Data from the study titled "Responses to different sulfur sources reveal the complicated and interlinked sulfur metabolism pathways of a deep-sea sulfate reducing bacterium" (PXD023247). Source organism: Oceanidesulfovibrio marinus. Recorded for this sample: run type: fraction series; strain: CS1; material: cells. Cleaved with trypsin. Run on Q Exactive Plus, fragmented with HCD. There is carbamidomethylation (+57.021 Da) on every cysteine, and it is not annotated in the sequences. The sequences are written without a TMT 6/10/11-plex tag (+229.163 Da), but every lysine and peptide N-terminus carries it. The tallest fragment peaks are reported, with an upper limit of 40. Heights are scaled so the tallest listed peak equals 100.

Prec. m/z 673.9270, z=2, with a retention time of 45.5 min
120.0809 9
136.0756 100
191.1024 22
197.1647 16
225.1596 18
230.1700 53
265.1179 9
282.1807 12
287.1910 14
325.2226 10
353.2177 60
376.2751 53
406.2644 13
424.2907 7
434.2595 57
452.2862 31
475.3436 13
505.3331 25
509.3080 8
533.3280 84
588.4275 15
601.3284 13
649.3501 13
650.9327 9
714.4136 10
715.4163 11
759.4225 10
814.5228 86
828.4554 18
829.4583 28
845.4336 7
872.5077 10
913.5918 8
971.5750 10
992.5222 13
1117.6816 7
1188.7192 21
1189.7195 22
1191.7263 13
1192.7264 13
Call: GFVPELVK
Probability correct: 99%
Runners-up: -
Precursor mass error: +1.4 ppm; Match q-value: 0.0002; From protein: Tryptophan--tRNA ligase (trpS, A0A6P1ZBC1); Protein positions: 61-68; Neutral mass: 1345.839 Da; Order not fixed by the main ion series: P4-E5
Assignments: 120.0809 (imm F), 230.1700 (whole tag), 287.1910 (b1), 376.2751 (y1), 406.2644 (a2), 434.2595 (b2), 475.3436 (y2), 505.3331 (a3), 533.3280 (b3), 588.4275 (y3), 759.4225 (b5), 814.5228 (y5), 872.5077 (b6), 913.5918 (y6), 971.5750 (b7)